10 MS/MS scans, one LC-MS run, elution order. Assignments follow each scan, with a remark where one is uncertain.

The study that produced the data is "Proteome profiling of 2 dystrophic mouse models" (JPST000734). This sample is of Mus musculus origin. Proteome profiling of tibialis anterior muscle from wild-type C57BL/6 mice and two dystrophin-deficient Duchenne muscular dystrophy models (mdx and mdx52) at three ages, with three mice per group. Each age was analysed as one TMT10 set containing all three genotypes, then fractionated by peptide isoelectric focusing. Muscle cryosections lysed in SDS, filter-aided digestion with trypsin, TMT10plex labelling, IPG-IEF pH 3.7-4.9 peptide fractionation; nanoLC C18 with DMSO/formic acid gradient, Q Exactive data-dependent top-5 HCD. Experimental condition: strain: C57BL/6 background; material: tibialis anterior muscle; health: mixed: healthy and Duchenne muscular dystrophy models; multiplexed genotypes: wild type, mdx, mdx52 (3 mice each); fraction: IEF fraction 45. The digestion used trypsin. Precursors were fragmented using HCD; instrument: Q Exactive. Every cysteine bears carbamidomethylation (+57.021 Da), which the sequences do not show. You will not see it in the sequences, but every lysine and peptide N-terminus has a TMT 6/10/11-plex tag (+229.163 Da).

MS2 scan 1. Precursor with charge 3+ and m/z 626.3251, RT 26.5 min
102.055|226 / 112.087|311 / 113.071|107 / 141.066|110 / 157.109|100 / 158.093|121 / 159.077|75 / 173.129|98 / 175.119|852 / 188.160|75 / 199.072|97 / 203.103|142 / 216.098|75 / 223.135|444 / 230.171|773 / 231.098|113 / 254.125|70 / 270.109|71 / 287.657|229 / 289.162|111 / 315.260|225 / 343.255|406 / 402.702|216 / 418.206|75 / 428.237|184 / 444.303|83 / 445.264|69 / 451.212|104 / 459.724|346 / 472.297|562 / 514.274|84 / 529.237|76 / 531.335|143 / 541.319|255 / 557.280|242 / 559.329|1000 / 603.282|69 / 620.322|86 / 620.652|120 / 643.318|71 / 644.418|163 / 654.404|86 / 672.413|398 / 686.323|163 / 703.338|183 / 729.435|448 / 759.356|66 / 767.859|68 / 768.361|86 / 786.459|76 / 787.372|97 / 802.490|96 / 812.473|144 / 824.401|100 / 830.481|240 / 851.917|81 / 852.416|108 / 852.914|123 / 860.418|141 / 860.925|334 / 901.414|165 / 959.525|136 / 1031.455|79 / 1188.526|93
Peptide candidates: {"LQ(+0.98)SIGTENTEENRR": "high"}
Explained intensity: 82% | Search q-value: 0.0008 | Precursor neutral mass: 1875.953 Da
Ions assigned: 559.329 = b3, 175.119 = y1, 230.171 = whole tag, 472.297 = b2, 729.435 = b5, 223.135 = y3++, 343.255 = b1, 672.413 = b4, 459.724 = y7++, 112.087 = immonium R-NH3, 541.319 = b3-H2O, 557.280 = y4-NH3, 830.481 = b6, 287.657 = y4++, 102.055 = immonium E, 315.260 = a1, 402.702 = y6++, 428.237 = y3-NH3, 901.414 = y7-NH3, 644.418 = a4, 686.323 = y5-NH3, 812.473 = b6-H2O, 531.335 = a3, 203.103 = int(TE-CO), 959.525 = b7, 158.093 = y1-NH3, 620.652 = parent-NH3+++, 231.098 = int(TE), 141.066 = int(GT-H2O), 451.212 = y7-NH3++, 157.109 = y1-H2O, 787.372 = y6-NH3, 802.490 = a6, 1188.526 = y10-NH3, 654.404 = b4-H2O, 768.361 = y13++ 13C, 620.322 = parent-H2O+++, 444.303 = a2, 529.237 = int(EENR), 216.098 = int(NT), 159.077 = int(GT), 603.282 = y10++, 445.264 = y3, 767.859 = y13++

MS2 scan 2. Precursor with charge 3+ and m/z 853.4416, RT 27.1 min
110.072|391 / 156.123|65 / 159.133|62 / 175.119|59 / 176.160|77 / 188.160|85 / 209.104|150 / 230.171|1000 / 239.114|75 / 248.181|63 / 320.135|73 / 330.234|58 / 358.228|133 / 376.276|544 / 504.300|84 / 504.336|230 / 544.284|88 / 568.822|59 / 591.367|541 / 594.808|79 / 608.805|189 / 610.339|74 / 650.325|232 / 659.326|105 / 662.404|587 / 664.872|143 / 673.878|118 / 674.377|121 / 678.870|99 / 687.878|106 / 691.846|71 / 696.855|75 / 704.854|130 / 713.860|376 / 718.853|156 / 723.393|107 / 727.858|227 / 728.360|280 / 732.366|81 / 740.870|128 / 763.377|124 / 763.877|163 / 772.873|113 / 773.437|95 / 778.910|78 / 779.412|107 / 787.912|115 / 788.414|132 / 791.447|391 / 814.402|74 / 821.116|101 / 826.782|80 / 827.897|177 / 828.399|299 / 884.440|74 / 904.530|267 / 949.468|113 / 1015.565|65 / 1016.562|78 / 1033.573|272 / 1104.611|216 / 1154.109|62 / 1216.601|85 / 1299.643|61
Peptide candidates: {"QKY(+79.97)EETHAELEASQK": "low", "QKYEET(+79.97)HAELEASQK": "very low"}
The doubt is over which residue is modified.
Precursor neutral mass: 2557.303 Da
Ions assigned (best match): 230.171 = whole tag, 662.404 = y4, 376.276 = y1, 591.367 = y3, 110.072 = immonium H, 791.447 = y5, 828.399 = b9++ 13C, 728.360 = b7++ 13C, 1033.573 = y7, 904.530 = y6, 650.325 = b6-H2O++, 504.336 = y2, 727.858 = b7++, 1104.611 = y8, 608.805 = b5++, 827.897 = b9++, 763.877 = b8++ 13C, 718.853 = b7-H2O++, 209.104 = int(HA), 358.228 = b1, 763.377 = b8++, 659.326 = b6++, 773.437 = y5-H2O, 544.284 = b4++, 1216.601 = b5, 1016.562 = y7-H2O 13C, 239.114 = int(TH), 884.440 = b10++, 1015.565 = y7-H2O, 1299.643 = b6-H2O, 330.234 = a1

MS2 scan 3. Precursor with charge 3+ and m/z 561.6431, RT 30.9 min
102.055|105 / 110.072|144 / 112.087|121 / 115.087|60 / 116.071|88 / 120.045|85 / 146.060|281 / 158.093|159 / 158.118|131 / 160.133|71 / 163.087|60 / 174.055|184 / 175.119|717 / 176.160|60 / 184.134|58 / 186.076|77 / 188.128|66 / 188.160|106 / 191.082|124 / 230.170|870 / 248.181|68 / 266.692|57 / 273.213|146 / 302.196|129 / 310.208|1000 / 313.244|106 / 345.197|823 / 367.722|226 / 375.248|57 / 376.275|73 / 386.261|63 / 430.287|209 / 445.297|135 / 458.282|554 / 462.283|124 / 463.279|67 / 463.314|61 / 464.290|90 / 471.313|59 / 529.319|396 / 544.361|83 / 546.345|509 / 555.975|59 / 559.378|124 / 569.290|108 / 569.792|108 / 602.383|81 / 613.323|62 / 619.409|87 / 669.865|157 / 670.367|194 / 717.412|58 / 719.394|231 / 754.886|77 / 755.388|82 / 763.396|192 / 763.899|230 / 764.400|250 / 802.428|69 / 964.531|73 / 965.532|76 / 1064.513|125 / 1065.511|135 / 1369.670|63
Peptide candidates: {"DIAW(+3.99)TEDSKR": "fairly high"}
Explained intensity: 62% | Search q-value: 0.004 | Precursor neutral mass: 1681.907 Da
Ions assigned: 310.208 = y3++, 230.170 = whole tag, 345.197 = b1, 175.119 = y1, 458.282 = b2, 529.319 = b3, 719.394 = b4, 367.722 = y4++, 430.287 = a2, 670.367 = y9++ 13C, 158.093 = y1-NH3, 669.865 = y9++, 445.297 = int(SK), 1065.511 = b7 13C, 1064.513 = b7, 112.087 = immonium R-NH3, 569.792 = y7-NH3++ 13C, 569.290 = y7-NH3++, 102.055 = immonium E, 619.409 = y3, 602.383 = y3-NH3, 965.532 = y6 13C, 964.531 = y6, 802.428 = b5-H2O, 613.323 = y8++, 717.412 = y4-NH3, 266.692 = y2++

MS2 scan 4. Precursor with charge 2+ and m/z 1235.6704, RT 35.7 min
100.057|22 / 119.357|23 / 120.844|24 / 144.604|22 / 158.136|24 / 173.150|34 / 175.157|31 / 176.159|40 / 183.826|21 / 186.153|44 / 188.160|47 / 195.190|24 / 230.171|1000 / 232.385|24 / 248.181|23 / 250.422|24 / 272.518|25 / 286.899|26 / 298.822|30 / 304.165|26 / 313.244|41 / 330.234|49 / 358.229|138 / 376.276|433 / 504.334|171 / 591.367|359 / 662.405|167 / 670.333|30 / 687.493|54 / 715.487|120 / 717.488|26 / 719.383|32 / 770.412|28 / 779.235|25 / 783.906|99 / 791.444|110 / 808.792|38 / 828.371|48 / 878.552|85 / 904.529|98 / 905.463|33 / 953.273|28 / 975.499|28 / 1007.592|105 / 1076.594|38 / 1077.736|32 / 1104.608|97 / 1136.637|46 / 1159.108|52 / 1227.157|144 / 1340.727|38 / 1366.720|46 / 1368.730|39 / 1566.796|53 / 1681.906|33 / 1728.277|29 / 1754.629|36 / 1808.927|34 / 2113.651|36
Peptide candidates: {"QKYEETQ(+0.98)AELEASQK": "high"}
Explained intensity: 75% | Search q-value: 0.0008 | Precursor neutral mass: 2469.326 Da
Ions assigned: 230.171 = whole tag, 376.276 = y1, 591.367 = y3, 504.334 = y2, 662.405 = y4, 1227.157 = parent-NH3++, 358.229 = b1, 715.487 = b2, 791.444 = y5, 1007.592 = b4, 783.906 = b9++, 904.529 = y6, 1104.608 = y8, 878.552 = b3, 687.493 = a2, 1566.796 = b9, 330.234 = a1, 1136.637 = b5, 1366.720 = b7, 1808.927 = b11, 719.383 = b8++, 975.499 = b13-NH3++

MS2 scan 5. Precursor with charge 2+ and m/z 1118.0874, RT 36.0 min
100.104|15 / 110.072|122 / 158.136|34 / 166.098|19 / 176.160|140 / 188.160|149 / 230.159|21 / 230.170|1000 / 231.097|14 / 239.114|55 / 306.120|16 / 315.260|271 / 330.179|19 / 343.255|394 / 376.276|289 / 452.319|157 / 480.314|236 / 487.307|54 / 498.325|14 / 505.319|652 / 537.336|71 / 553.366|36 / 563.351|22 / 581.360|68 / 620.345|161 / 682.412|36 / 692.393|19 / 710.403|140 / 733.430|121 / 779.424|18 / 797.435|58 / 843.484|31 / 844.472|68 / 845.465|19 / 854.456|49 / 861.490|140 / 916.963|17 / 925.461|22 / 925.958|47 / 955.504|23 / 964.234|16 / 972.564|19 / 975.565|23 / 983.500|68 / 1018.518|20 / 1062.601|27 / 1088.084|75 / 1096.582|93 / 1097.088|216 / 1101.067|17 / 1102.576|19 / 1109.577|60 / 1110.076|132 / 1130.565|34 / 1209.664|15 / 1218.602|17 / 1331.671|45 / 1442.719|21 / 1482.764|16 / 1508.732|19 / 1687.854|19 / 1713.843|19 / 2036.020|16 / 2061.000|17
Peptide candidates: {"LHTESGEFSRQ(+0.98)LDEK": "fairly high", "LHTESGEFSRQLDEK as its M+1 isotope": "very low"}
The 1 Da shift has two readings: isotope or deamidation.
Explained intensity: 74% | Precursor neutral mass: 2234.160 Da
Ions assigned (best match): 230.170 = whole tag, 505.319 = y2, 343.255 = b1, 376.276 = y1, 315.260 = a1, 480.314 = b2, 620.345 = y3, 452.319 = a2, 710.403 = b4, 1110.076 = parent-NH3++ 13C, 110.072 = immonium H, 733.430 = y4, 983.500 = b7, 581.360 = b3, 1109.577 = parent-NH3++, 797.435 = b5, 239.114 = int(HT), 487.307 = y2-H2O, 854.456 = b6, 682.412 = a4, 553.366 = a3, 1130.565 = b8, 955.504 = a7, 563.351 = b3-H2O, 1102.576 = a8, 1508.732 = y11-NH3, 692.393 = b4-H2O, 1713.843 = b13-NH3, 779.424 = b5-H2O, 231.097 = int(TE)

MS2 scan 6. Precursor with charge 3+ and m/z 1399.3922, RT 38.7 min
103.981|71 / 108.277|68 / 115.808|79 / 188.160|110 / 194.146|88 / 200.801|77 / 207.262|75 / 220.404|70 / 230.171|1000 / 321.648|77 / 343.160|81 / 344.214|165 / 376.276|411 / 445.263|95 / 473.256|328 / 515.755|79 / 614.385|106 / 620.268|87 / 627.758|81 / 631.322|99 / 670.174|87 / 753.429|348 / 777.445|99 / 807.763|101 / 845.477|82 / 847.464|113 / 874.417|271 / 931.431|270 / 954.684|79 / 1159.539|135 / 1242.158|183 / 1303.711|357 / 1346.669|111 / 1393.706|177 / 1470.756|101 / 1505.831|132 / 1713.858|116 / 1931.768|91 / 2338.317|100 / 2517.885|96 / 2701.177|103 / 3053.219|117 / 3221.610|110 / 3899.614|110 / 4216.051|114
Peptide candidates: {"NETGGGEGVEVLVNEPYEKDDGEKGQYTHK as its M+1 isotope": "fairly high"}
Explained intensity: 55% | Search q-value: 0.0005 | Precursor neutral mass: 4195.155 Da (M+1 peak)
Ions assigned: 230.171 = whole tag, 376.276 = y1, 753.429 = y9++, 473.256 = b2, 874.417 = b7, 931.431 = b8, 344.214 = b1, 1159.539 = b10, 1505.831 = y9, 1713.858 = b15, 614.385 = y3, 1470.756 = b13, 631.322 = b4, 777.445 = y4, 445.263 = a2, 343.160 = int(VNE)

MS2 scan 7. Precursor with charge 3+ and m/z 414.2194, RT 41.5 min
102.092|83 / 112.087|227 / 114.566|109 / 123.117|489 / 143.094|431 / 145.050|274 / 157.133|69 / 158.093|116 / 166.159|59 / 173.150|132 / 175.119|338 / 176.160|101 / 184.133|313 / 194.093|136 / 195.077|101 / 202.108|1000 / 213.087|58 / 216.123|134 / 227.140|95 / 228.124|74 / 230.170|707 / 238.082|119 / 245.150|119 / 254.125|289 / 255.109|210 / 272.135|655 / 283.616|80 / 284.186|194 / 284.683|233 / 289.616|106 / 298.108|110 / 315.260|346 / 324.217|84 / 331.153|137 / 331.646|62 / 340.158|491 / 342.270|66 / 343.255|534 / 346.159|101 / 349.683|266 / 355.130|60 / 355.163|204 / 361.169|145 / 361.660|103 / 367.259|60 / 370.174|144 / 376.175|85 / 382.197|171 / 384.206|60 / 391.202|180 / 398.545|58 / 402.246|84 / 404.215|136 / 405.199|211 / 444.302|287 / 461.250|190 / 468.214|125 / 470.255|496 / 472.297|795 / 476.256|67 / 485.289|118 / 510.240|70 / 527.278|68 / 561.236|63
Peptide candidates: {"IEISELNR with a calcium ion in place of two protons (+37.947 Da) (unlocalised)": "fairly high"}
Precursor neutral mass: 1239.636 Da
Ions assigned: 472.297 = b2, 230.170 = whole tag, 272.135 = y2-NH3, 343.255 = b1, 315.260 = a1, 175.119 = y1, 444.302 = a2, 112.087 = immonium R-NH3, 158.093 = y1-NH3, 376.175 = y6-H2O++, 402.246 = y3

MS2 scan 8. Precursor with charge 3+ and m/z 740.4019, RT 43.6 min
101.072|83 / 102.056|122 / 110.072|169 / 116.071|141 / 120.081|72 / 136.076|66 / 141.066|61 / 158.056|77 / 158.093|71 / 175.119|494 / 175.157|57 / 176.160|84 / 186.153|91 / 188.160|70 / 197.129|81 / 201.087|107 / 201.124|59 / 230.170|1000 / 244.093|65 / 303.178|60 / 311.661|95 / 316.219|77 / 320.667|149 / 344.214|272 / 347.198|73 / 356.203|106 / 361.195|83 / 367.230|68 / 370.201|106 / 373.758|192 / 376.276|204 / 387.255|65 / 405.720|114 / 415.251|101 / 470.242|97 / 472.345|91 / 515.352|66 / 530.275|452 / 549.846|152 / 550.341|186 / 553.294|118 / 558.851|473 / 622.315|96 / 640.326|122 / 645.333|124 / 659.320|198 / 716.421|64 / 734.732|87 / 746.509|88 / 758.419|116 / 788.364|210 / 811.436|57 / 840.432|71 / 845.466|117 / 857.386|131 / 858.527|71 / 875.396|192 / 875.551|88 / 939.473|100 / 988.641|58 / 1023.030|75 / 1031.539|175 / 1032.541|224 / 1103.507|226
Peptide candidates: {"NADEESLDQLETLKR": "medium"}
Precursor neutral mass: 2218.184 Da
Ions assigned: 230.170 = whole tag, 175.119 = y1, 558.851 = y7++, 530.275 = b3, 344.214 = b1, 1103.507 = b8, 788.364 = b5, 659.320 = b4, 373.758 = y4++, 875.396 = b6, 550.341 = y7-NH3++, 549.846 = y7-H2O++, 857.386 = b6-H2O, 102.056 = immonium E, 845.466 = y12++, 415.251 = b2, 875.551 = y5, 746.509 = y4, 734.732 = parent-NH3+++, 101.072 = immonium Q, 316.219 = a1, 858.527 = y5-NH3, 158.093 = y1-NH3, 515.352 = y2-NH3, 244.093 = int(DQ), 387.255 = a2, 716.421 = y10++, 201.124 = int(SL), 988.641 = y6

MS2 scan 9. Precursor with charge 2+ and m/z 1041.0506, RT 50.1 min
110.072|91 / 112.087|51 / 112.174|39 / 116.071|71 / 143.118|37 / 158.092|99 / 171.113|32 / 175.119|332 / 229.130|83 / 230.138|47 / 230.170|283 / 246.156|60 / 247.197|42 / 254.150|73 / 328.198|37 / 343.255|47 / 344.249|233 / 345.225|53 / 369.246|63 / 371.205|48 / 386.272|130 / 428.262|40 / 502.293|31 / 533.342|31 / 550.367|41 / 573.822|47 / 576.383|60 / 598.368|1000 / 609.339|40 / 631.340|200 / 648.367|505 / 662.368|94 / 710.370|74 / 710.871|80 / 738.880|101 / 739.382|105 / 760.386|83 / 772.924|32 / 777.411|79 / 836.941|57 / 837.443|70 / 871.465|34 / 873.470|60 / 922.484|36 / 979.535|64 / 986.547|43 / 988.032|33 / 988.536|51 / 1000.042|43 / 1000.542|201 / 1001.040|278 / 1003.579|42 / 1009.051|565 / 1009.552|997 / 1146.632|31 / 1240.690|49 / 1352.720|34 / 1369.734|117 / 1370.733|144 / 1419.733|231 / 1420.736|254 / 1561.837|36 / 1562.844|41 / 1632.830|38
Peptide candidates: {"RFDEILE(+14.02)ASDGIM(+15.99)VAR": "fairly high"}
Explained intensity: 75% | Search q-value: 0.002 | Precursor neutral mass: 2080.087 Da
Ions assigned: 598.368 = y6-CH4SO, 1009.552 = parent-CH4SO++ 13C, 1009.051 = parent-CH4SO++, 648.367 = b3, 175.119 = y1, 230.170 = whole tag, 1420.736 = b10 13C, 1419.733 = b10, 631.340 = b3-NH3, 1370.733 = y13-CH4SO 13C, 386.272 = b1, 1369.734 = y13-CH4SO, 739.382 = b11++ 13C, 738.880 = b11++, 158.092 = y1-NH3, 662.368 = y6, 229.130 = y2-NH3, 760.386 = b4-NH3, 710.871 = b10++ 13C, 777.411 = b4, 710.370 = b10++, 873.470 = b5-NH3, 246.156 = y2, 345.225 = y3, 112.087 = immonium R-NH3, 1240.690 = y12-CH4SO, 986.547 = b6-NH3, 1003.579 = b6, 428.262 = y4-CH4SO, 609.339 = b8++, 328.198 = y3-NH3, 871.465 = y9-CH4SO, 1146.632 = b7, 533.342 = b2

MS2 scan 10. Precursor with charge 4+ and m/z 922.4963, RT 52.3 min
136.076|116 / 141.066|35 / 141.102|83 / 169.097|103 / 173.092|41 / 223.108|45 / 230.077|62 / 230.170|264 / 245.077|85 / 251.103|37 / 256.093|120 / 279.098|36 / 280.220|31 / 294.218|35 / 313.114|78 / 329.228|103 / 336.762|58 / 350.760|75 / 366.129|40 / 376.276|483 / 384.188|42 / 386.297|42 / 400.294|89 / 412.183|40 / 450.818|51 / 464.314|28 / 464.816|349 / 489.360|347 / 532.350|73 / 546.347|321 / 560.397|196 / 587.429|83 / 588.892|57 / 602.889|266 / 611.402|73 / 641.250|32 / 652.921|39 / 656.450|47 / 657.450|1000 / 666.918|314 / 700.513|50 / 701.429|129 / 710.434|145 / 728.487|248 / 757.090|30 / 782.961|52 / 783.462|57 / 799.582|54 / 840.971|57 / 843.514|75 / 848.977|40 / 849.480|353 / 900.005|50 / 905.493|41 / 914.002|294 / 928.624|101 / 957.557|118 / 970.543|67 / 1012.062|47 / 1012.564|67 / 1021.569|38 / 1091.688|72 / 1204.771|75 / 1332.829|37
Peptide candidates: {"SKIVEFLQ(+0.98)SFDEITAMTGDGVNDAPALK as its M+2 isotope": "low", "SKIVEFLQSFDEITAMTGDGVNDAPALK as its M+3 isotope": "very low", "SKIVEFLQSFDEITAMTGDGVN(+0.98)DAPALK as its M+2 isotope": "very low"}
The 1 Da shift has two readings: isotope or deamidation.
Precursor neutral mass: 3685.956 Da (M+2 peak)
Ions assigned (best match): 657.450 = y4, 376.276 = y1, 489.360 = y2, 230.170 = whole tag, 728.487 = y5, 560.397 = y3, 957.557 = y7, 329.228 = y4++, 843.514 = y6, 230.077 = int(GDG), 656.450 = b2-H2O